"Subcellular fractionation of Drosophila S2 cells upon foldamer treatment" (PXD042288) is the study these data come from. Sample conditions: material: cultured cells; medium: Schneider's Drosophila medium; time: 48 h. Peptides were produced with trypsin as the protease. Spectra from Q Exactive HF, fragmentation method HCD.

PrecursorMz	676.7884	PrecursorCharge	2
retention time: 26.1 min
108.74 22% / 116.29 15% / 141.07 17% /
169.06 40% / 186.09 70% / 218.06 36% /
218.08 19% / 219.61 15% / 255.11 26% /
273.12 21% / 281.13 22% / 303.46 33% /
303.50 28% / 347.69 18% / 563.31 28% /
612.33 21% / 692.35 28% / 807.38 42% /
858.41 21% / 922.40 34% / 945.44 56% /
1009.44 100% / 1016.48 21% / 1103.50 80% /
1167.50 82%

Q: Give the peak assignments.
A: y4 563.31, y5 +E 692.35, y6 +D 807.38, y7 +D 922.40, y8 +S 1009.44, y10 +SA 1167.50, b2 +GQ 186.09, b3 +S 273.12, y7-CH4SO 858.41, y8-CH4SO 945.44, y10-CH4SO 1103.50, b2-NH3 169.06, b3-H2O 255.11

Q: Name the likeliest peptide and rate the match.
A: GQSASDDELM[+15.9949]QR - 99%

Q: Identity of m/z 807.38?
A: The ion observed at m/z 807.38 is y6. It represents the last 6 residues (DELMQR), charge 1+.

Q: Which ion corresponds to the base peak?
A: That's y8 at m/z 1009.44, in other words the last 8 residues (SDDELMQR), charge 1+.